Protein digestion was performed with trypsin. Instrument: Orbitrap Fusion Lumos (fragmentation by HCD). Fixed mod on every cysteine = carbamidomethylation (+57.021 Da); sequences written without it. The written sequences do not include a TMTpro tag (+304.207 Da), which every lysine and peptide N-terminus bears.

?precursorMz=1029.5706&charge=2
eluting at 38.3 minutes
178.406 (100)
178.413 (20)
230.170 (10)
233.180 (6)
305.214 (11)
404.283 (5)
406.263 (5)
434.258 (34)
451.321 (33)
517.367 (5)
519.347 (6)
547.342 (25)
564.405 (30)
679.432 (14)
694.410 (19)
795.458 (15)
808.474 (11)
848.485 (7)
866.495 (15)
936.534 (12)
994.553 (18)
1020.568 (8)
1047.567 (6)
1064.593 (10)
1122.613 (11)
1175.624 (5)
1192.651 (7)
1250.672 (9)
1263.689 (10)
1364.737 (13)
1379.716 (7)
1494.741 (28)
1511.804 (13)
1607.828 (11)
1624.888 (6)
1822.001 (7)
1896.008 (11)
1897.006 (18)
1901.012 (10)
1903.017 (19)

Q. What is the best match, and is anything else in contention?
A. EIFTAQQQEDIK - 99%

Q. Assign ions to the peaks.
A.
451.321: y1+
564.405: y2+
679.432: y3+
808.474: y4+
936.534: y5+
1064.593: y6+
1192.651: y7+
1263.689: y8+
1364.737: y9+
1511.804: y10+
1624.888: y11+
434.258: b1+
547.342: b2+
694.410: b3+
795.458: b4+
866.495: b5+
994.553: b6+
1122.613: b7+
1250.672: b8+
1379.716: b9+
1494.741: b10+
1607.828: b11+
1047.567: y6-NH3+
1175.624: y7-NH3+
848.485: b5-H2O+
406.263: a1+
519.347: a2+
1020.568: precursor-H2O++
305.214: whole tag

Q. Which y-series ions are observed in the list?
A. y1, y2, y3, y4, y5, y6, y7, y8, y9, y10 and y11.

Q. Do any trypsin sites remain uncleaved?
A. Zero.

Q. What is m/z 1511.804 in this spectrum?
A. Identity of m/z 1511.804: y10+ - the last 10 residues (FTAQQQEDIK), charge 1+.

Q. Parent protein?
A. FAS-associated factor 1 (FAF1, Q9UNN5), residues 485 to 496.